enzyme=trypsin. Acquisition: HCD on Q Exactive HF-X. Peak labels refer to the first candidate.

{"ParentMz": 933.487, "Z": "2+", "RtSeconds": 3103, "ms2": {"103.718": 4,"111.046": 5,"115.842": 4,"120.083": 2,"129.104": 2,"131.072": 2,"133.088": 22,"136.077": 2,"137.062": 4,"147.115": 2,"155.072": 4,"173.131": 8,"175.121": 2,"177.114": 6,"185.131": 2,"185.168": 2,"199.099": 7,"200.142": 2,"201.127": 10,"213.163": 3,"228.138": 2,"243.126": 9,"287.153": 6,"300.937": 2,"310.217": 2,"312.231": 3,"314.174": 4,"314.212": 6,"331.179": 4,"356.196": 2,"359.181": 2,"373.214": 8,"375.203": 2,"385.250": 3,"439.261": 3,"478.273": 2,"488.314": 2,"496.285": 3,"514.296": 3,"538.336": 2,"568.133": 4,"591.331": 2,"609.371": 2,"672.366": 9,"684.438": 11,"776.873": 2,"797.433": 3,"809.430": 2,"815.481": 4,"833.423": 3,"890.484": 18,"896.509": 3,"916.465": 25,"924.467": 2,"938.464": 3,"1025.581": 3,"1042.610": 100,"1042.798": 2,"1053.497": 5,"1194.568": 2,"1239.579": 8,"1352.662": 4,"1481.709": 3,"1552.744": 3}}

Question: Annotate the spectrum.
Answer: 201.127: b2; 672.366: y6; 1239.579: y10; 173.131: a2; 373.214: y3; 314.212: b3; 1053.497: y9; 1352.662: y11; 314.174: int(LAE); 514.296: b5; 496.285: b5-H2O; 385.250: b4; 1481.709: y12; 1552.744: y13; 833.423: y14(2+); 938.464: y8; 147.115: y1; 924.467: p-H2O(2+); 809.430: y7; 129.104: y1-H2O; 776.873: y13(2+); 609.371: b6-H2O

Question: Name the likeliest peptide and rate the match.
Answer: TVLAELWDEHPTTPEK - highly likely